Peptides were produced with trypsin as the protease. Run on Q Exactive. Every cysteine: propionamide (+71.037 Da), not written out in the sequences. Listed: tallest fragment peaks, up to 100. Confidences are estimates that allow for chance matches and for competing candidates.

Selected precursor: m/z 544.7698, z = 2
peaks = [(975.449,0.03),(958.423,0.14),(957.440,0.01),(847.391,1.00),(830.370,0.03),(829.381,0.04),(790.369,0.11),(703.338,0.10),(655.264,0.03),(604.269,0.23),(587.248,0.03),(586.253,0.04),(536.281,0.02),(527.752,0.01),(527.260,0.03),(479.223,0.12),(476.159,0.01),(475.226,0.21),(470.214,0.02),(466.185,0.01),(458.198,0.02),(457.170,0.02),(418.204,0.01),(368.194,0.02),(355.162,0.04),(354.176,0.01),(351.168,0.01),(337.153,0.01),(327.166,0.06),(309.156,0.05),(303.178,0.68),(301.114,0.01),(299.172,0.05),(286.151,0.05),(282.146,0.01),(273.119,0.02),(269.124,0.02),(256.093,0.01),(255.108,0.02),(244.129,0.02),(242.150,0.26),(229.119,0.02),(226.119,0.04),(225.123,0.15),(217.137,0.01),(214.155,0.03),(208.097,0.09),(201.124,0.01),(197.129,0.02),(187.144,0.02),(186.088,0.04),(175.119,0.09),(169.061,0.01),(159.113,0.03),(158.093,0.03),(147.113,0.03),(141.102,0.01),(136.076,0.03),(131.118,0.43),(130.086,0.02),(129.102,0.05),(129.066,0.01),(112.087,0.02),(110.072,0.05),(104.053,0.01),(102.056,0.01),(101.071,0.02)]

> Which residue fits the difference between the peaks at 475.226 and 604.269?
The residue matching the gap of 129.043 is glutamate (E), residue mass 129.043.

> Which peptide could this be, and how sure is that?
LQGSVEGDQR
Confidence: 99%

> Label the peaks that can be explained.
mz,ion
175.119,y(1)
303.178,y(2)
418.204,y(3)
475.226,y(4)
604.269,y(5)
703.338,y(6)
790.369,y(7)
847.391,y(8)
975.449,y(9)
242.150,b(2)
299.172,b(3)
158.093,y(1)-NH3
286.151,y(2)-NH3
458.198,y(4)-NH3
586.253,y(5)-H2O
587.248,y(5)-NH3
829.381,y(8)-H2O
830.370,y(8)-NH3
957.440,y(9)-H2O
958.423,y(9)-NH3
479.223,y(9)-H2O^2
225.123,b(2)-NH3
282.146,b(3)-NH3
368.194,b(4)-H2O
214.155,a(2)
186.088,internal-QG
201.124,internal-VE-CO
226.119,internal-GSV-H2O
229.119,internal-VE
244.129,internal-GSV
255.108,internal-QGS-H2O
273.119,internal-QGS
301.114,internal-GDQ
101.071,imm. Q
102.056,imm. E
112.087,imm. R-NH3

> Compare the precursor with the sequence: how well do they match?
The m/z calculates to 544.7702, so the error is -0.7 ppm.

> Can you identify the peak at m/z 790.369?
It is y(7) at m/z 790.369: the last 7 residues (SVEGDQR), charge 1+.

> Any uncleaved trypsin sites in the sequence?
No missed cleavages.